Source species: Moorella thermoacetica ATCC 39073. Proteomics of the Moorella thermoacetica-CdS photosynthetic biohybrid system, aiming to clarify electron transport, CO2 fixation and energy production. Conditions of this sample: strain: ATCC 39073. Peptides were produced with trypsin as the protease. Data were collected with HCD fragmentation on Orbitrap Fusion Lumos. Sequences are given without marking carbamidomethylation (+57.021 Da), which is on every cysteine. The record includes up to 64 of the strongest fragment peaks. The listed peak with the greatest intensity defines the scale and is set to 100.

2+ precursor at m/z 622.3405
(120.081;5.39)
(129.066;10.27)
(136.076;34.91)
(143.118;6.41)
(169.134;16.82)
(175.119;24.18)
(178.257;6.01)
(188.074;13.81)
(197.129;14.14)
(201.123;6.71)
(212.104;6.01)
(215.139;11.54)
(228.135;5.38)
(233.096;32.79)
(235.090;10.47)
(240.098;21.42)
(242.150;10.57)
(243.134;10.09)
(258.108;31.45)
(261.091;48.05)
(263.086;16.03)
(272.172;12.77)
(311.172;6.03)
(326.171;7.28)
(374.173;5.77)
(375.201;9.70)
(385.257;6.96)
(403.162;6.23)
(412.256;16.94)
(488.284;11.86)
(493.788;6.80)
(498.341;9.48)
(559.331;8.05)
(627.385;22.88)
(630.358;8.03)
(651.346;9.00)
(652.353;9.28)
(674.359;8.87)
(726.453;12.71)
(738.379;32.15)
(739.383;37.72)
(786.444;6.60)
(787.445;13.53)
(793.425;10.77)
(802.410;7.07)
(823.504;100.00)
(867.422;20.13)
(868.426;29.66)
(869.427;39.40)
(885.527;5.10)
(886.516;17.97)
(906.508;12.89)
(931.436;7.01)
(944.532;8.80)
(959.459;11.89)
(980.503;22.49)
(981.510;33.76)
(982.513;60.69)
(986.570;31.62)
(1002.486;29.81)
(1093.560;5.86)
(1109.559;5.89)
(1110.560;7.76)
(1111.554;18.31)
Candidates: {"EQYPVELLPR": "high, 99%"}
Mods: none | Formula: C57H90N14O17 | Monoisotopic mass: 1242.6608 Da | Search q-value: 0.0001 | Neutral mass: 1242.666 Da | Order not fixed by the main ion series: E1-Q2
Marked peaks: 136.076 Y immonium, 175.119 y1, 240.098 b2-H2O, 258.108 b2, 272.172 y2, 326.171 int PVE, 385.257 y3, 403.162 b3-H2O, 412.256 y7^2+, 493.788 y8^2+, 498.341 y4, 627.385 y5, 726.453 y6, 823.504 y7, 986.570 y8